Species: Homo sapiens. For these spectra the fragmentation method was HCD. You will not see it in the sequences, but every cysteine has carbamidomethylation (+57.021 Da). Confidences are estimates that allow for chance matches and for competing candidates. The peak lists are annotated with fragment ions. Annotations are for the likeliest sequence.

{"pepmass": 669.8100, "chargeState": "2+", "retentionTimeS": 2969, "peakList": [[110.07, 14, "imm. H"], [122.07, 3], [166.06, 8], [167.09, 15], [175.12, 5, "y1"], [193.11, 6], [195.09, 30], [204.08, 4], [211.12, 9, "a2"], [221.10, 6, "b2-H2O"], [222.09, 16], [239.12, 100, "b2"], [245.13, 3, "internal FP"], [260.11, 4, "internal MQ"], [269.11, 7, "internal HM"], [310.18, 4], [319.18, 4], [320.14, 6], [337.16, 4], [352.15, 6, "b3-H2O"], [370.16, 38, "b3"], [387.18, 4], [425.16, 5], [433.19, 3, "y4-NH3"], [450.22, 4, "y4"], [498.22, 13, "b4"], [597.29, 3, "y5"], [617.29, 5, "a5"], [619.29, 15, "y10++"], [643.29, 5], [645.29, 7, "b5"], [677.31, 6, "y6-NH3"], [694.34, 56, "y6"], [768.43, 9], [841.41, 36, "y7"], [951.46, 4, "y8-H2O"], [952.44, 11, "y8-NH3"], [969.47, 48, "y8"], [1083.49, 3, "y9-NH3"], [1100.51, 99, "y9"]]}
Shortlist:
- THMQFPFMGSR, 99%
Modifications: none; Elemental formula: C59H87N17O15S2; Error: +3.4 ppm; Observed mass: 1337.605 Da; Residues the ladder does not order: M8-S10